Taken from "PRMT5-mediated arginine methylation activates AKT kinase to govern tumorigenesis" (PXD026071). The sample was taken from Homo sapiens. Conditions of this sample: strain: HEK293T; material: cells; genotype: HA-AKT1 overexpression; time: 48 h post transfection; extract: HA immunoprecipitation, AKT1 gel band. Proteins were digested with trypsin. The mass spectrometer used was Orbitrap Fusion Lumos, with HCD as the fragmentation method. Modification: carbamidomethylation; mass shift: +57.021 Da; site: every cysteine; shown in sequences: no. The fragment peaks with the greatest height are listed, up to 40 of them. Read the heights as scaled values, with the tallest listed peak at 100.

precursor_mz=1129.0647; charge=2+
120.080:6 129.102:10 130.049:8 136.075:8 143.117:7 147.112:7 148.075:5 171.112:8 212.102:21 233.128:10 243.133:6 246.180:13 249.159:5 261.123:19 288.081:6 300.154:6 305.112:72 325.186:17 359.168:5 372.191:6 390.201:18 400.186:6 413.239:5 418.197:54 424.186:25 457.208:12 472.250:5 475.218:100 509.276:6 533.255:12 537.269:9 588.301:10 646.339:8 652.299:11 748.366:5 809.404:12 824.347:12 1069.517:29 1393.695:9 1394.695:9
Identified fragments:
mz,ion
147.112,y1+ +K
246.180,y2+ +V
533.255,y5+ +DGD
646.339,y6+ +I
809.404,y7+ +Y
1069.517,y9+ +PY
1393.695,y12+ +PNL
305.112,b2+ +[+27.9949]-FE
418.197,b3+ +L
475.218,b4+ +G
588.301,b5+ +L
129.102,y1-H2O+
400.186,b3-H2O+
457.208,b4-H2O+
148.075,a1+
390.201,a3+
143.117,int(LG-CO)
171.112,int(LG)
212.102,int(PN)
233.128,int(PY-CO)
243.133,int(EL)
261.123,int(PY)
288.081,int(DGD)
300.154,int(ELG)
325.186,int(PNL)
359.168,int(FPN)
413.239,int(ELGL)
424.186,int(PYY)
472.250,int(FPNL)
537.269,int(LPYY)
652.299,int(PYYID)
748.366,int(PNLPYY)
120.080,immonium F
136.075,immonium Y
1394.695,y12+ isotope
Candidate: [+27.9949]-FELGLEFPNLPYYIDGDVK (prob. 0.90)
PTMs: formylation on the N-terminus
Formula: C108H153N21O32
Theoretical neutral mass: 2256.0991 Da
Share of listed intensity explained: 94%
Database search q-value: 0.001
Order not fixed by the main ion series: F1-E2, E6-F7, P8-L10, P11-Y12, D15-D17